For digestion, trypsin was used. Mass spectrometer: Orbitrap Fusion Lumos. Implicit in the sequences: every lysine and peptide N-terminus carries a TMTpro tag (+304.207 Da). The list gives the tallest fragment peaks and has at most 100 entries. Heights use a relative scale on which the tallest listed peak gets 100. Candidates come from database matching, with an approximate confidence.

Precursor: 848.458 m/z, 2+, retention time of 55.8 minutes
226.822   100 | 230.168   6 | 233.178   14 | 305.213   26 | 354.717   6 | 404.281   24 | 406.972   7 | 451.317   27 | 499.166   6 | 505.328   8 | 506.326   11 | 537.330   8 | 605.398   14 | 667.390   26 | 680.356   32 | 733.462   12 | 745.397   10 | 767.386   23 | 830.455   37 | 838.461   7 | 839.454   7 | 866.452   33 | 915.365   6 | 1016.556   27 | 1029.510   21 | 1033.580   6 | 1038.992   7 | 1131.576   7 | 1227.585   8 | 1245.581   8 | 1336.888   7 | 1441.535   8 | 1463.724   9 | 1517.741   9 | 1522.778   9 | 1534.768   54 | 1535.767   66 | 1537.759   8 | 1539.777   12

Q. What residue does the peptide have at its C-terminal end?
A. The residue is lysine (K).

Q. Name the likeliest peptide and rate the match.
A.
  PYDSVYSEK	confident, 99%

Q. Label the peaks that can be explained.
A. y1 = 451.32 | y3 = 667.39 | y4 = 830.46 | y6 = 1016.56 | y7 = 1131.58 | b3 = 680.36 | b4 = 767.39 | b5 = 866.45 | b6 = 1029.51 | b8 = 1245.58 | b8-H2O = 1227.59 | a2 = 537.33 | a5 = 838.46 | precursor-H2O++ = 839.45 | tag ion = 305.21

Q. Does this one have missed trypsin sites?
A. Missed cleavages: none.

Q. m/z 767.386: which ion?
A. The identity of the m/z 767.386 peak is b4: the first 4 residues (PYDS), charge 1+.

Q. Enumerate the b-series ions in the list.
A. b3, b4, b5, b6 and b8.